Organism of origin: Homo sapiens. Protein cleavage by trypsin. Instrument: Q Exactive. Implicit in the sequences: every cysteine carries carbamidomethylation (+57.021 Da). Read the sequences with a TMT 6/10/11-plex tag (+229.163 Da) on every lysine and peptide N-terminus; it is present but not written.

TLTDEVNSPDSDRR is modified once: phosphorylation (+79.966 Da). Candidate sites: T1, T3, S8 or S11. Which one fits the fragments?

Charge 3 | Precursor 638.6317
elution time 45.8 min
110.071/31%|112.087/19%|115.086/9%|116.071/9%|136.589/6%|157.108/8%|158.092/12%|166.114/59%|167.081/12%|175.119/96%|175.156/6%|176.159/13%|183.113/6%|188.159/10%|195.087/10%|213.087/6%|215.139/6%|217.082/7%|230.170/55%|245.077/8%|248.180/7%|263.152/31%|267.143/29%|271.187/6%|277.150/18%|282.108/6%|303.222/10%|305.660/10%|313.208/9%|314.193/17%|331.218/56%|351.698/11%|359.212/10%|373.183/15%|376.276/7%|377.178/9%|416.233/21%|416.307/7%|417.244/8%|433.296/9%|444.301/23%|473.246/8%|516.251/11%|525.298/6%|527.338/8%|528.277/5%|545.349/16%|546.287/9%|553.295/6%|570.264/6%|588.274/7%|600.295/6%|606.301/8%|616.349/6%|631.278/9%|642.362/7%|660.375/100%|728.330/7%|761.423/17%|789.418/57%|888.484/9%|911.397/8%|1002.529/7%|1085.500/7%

On the basis of y4++ at 267.143 and y6++ at 373.183, the site that fits is S8, not S11. Supporting ion data: b3 at 545.349, b4 at 660.375 and b5 at 789.418. Fit: S8, not T3. When tested against b2 at 444.301, b4 at 660.375 and b5 at 789.418, the placement at S8 holds and the placement at T1 does not. The site of modification is S8; the peptide is TLTDEVNS[+79.9663]PDSDRR.

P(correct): 99%
Fragment matches: 112.087 = Imm-R-NH3, 157.108 = y1-H2O, 158.092 = y1-NH3, 166.114 = y2++, 175.119 = y1, 213.087 = PD internal, 215.139 = LT internal, 217.082 = TD internal, 230.170 = intact tag, 245.077 = DE internal, 267.143 = y4++, 303.222 = a1, 313.208 = y2-H2O, 314.193 = y2-NH3, 331.218 = b1, 373.183 = y6++, 416.307 = a2, 444.301 = b2, 516.251 = y4-NH3, 527.338 = b3-H2O, 545.349 = b3, 631.278 = y5-NH3, 642.362 = b4-H2O, 660.375 = b4, 728.330 = y6-NH3, 761.423 = a5, 789.418 = b5, 888.484 = b6, 1002.529 = b7